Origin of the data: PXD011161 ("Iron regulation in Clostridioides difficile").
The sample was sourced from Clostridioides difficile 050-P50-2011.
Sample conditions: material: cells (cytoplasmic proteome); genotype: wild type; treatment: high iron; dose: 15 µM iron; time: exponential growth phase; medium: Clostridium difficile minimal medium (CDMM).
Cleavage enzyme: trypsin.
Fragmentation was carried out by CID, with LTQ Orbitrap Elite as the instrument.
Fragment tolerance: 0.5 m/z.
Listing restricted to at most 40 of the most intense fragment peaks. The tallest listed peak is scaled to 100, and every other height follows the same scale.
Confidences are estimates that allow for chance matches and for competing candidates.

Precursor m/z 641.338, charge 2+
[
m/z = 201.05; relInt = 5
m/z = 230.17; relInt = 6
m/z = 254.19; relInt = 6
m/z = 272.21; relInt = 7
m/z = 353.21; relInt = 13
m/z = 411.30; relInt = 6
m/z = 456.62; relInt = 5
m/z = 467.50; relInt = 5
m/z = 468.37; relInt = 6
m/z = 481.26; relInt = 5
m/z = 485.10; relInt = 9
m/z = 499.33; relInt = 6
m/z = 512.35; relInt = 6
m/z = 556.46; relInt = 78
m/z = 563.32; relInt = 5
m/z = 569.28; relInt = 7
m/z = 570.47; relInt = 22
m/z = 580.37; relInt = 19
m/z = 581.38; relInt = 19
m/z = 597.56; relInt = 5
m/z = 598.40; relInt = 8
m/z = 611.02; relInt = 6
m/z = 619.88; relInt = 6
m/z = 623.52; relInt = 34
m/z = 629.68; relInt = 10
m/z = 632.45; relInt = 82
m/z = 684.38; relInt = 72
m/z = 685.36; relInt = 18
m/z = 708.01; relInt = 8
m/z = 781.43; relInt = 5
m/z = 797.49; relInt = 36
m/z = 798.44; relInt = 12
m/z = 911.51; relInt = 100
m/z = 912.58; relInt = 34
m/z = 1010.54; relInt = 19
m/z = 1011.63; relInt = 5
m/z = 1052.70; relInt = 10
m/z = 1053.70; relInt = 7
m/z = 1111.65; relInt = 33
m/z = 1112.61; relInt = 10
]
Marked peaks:
411.30  y3
512.35  y4
569.28  y5
684.38  y6
797.49  y7
911.51  y8
1010.54  y9
1111.65  y10
556.46  y10²⁺
272.21  b3
598.40  b6
230.17  y2-H2O
254.19  b3-H2O
353.21  b4-H2O
468.37  b5-NH3
580.37  b6-H2O
581.38  b6-NH3
570.47  a6
632.45  precursor-H2O²⁺
685.36  y6 13C
798.44  y7 13C
912.58  y8 13C
1011.63  y9 13C
1112.61  y10 13C
Likeliest peptide: AVTVNLN[+0.9840]GTYTK
Match confidence: good, 95%
Molecular formula: C56H92N14O20; Theoretical neutral mass: 1280.6612 Da; Share of listed intensity explained: 83%; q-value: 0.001; Order not fixed by the main ion series: A1-V2, Y10-K12